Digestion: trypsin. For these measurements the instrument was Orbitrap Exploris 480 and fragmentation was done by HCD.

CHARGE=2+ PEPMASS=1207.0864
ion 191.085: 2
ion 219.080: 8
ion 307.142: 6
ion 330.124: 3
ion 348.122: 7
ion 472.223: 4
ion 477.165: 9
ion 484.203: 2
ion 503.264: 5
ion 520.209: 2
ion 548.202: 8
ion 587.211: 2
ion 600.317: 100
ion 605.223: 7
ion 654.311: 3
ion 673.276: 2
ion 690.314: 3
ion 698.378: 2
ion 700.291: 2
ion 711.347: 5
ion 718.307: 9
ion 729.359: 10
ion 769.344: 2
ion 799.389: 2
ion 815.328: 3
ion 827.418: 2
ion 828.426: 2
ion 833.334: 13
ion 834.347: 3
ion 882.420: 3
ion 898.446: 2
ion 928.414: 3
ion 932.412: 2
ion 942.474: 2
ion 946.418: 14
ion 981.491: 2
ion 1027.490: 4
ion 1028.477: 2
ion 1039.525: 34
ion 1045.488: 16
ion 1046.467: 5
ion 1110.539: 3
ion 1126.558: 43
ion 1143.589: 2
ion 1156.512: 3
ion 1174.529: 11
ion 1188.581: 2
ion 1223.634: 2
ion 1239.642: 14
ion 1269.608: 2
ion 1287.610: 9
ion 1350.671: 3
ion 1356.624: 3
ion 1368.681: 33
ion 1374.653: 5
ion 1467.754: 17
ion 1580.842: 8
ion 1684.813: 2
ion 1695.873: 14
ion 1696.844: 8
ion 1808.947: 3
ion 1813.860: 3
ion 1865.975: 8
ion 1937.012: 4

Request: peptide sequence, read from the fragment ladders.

Given a precursor m/z of 1207.0864 and a charge of 2+, the neutral mass equals 2412.158 Da.

From the C-terminus, the y series, with water plus one proton (19.018) as its origin:
y2 307.142: +288.124 = tentatively C(+57.02) + K, order unknown
y4 503.264: +196.122 = tentatively P + V, order unknown
y5 600.317: +97.053 = P
y6 729.359: +129.042 = E
y7 828.426: +99.067 = V
y8 942.474: +114.048 = N
y9 1039.525: +97.051 = P
y10 1126.558: +87.033 = S
y11 1239.642: +113.084 = L/I
y12 1368.681: +129.039 = E
y13 1467.754: +99.073 = V
y14 1580.842: +113.088 = L/I
y15 1695.873: +115.031 = D
y16 1808.947: +113.074 = L/I
y17 1865.975: +57.028 = G
y18 1937.012: +71.037 = A
Gap from the last y ion to MH+: 476.15 = a gap of unknown composition

From a start of one proton (1.007), the b ions read from the N-terminal end:
b2 219.080: +218.073 = tentatively A + M(+15.99), or M + S, order unknown
b3 348.122: +129.042 = E
b4 477.165: +129.043 = E
b5 548.202: +71.037 = A
b6 605.223: +57.021 = G
b7 718.307: +113.084 = L/I
b8 833.334: +115.027 = D
b9 946.418: +113.084 = L/I
b10 1045.488: +99.070 = V
b11 1174.529: +129.041 = E
b12 1287.610: +113.081 = L/I
b13 1374.653: +87.043 = S
b 1684.813: +310.160 = a gap of unknown composition
b 1813.860: +129.047 = E

Putting the steps together: <gap 218.073>EEAGLDLVELSPNVEP<gap 196.122><gap 288.124>. This is not a full sequence. L = Leu or Ile.

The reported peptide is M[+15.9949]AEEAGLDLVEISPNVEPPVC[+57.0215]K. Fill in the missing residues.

- M[+15.9949]A: calculated 218.073, observed 218.073
- PV: calculated 196.121, observed 196.122
- C[+57.0215]K: calculated 288.126, observed 288.124
Calculated mass 2412.155 Da; observed 2412.158 Da.

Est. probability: 0.99
Marked peaks: 191.085 is a2, 219.080 is b2, 307.142 is y2, 348.122 is b3, 477.165 is b4, 484.203 is b5-CH4SO, 503.264 is y4, 520.209 is a5, 548.202 is b5, 587.211 is b6-H2O, 600.317 is y5, 605.223 is b6, 654.311 is b7-CH4SO, 690.314 is a7, 700.291 is b7-H2O, 711.347 is y6-H2O, 718.307 is b7, 729.359 is y6, 815.328 is b8-H2O, 828.426 is y7, 833.334 is b8, 882.420 is b9-CH4SO, 928.414 is b9-H2O, 942.474 is y8, 946.418 is b9, 981.491 is b10-CH4SO, 1039.525 is y9, 1045.488 is b10, 1110.539 is b11-CH4SO, 1126.558 is y10, 1156.512 is b11-H2O, 1174.529 is b11, 1239.642 is y11, 1269.608 is b12-H2O, 1287.610 is b12, 1350.671 is y12-H2O, 1356.624 is b13-H2O, 1368.681 is y12, 1374.653 is b13, 1467.754 is y13, 1580.842 is y14, 1684.813 is b16, 1695.873 is y15, 1808.947 is y16, 1813.860 is b17, 1865.975 is y17, 1937.012 is y18